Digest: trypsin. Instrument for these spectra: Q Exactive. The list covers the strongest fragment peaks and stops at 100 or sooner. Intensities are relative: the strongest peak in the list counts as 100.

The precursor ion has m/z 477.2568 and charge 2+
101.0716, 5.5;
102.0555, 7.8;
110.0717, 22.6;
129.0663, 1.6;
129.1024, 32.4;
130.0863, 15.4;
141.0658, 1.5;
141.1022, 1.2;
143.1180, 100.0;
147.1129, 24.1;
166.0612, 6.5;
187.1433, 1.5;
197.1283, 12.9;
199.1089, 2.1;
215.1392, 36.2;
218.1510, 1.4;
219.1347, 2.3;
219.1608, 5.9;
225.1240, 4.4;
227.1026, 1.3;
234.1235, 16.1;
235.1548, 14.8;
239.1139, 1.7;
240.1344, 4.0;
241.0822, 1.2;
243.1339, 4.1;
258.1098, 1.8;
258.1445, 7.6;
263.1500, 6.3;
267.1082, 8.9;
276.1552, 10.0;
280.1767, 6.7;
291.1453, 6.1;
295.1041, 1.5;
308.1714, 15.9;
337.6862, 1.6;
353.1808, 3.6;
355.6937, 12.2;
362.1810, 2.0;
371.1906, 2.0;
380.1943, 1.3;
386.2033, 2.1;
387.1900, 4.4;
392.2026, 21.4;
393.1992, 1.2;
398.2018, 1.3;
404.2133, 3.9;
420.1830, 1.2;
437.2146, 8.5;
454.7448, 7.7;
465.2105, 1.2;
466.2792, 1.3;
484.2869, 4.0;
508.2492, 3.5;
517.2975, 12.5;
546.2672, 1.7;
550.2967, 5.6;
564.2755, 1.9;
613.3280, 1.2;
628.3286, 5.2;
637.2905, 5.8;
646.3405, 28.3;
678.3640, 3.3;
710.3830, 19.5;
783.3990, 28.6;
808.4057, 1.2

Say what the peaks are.
y1 147.1129, y2 276.1552, y3 404.2133, y4 517.2975, y5 646.3405, y6 783.3990, y6^2 392.2026, b2 308.1714, b3 437.2146, b4 550.2967, y1-H2O 129.1024, y1-NH3 130.0863, y2-H2O 258.1445, y3-H2O 386.2033, y3-NH3 387.1900, y5-H2O 628.3286, a1 143.1180, a2 280.1767, int EL-CO 215.1392, int EL-H2O 225.1240, int HE-CO 239.1139, int EL 243.1339, int QE 258.1098, int HE 267.1082, int ELQ-H2O 353.1808, int HEL-H2O 362.1810, int ELQ 371.1906, int HEL 380.1943, int HELQ 508.2492, immonium Q 101.0716, immonium E 102.0555, immonium H 110.0717

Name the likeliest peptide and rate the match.
[+57.0215]-LHELQEK
P(correct): 85%